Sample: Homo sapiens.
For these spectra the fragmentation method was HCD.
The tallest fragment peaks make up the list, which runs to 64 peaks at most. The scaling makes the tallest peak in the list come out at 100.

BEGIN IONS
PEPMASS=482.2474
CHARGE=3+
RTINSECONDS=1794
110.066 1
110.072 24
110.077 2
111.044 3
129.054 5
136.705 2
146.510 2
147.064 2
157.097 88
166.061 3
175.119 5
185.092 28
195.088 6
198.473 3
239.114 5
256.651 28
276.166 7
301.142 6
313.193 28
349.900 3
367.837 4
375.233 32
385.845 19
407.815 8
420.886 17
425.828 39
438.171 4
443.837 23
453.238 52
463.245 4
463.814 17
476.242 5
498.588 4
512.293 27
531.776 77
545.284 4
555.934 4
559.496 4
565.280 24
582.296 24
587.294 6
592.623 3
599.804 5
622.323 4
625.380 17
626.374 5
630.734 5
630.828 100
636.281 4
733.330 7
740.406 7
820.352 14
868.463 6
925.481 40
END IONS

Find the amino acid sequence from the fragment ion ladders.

Given a precursor m/z of 482.2474 and a charge of 3+, the neutral mass equals 1443.720 Da.

Reading from the C-terminal end, the y series starts at water plus a proton (19.018):
y1 175.119: +156.101 = R
y2 276.166: +101.047 = T
y3 375.233: +99.067 = V
y4 512.293: +137.060 = H
y5 625.380: +113.087 = L/I
y6 740.406: +115.026 = D
y7 868.463: +128.057 = Q
y8 925.481: +57.018 = G
What remains between the final y ion and the whole peptide (MH+)? 519.25 = residues left unassigned

The b ladder begins at 1.007 (a proton) and is read from the N-terminus:
b2 185.092: +184.085 = a gap consistent with P + S
b(n) 820.352: +635.260 = residues left unassigned

b 185.092 plus y 925.481 differs from the neutral mass plus two protons by 335.16 = residues left unassigned

Combined: <184.085><335.16>GQDLHVTR. These steps give only the mass of each gap. L is written for L/I.

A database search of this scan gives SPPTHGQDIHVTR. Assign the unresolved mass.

184.085: SP, 184.085 by calculation
335.16: PTH, 335.159 by calculation
The whole peptide comes to 1443.722 Da, against 1443.720 measured.

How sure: 0.99
Matched peaks: 630.83 (y11^2), 157.10 (a2), 531.78 (y9^2), 453.24 (y12^3), 925.48 (y8), 375.23 (y3), 256.65 (y4^2), 313.19 (y5^2), 185.09 (b2), 512.29 (y4), 582.30 (y10^2), 110.07 (Imm-H), 625.38 (y5), 420.89 (y11^3), 820.35 (b8), 740.41 (y6), 276.17 (y2), 868.46 (y7), 195.09 (int HG), 175.12 (y1), 476.24 (precursor-H2O^3), 239.11 (int TH), 438.17 (int HGQD), 463.25 (y8^2)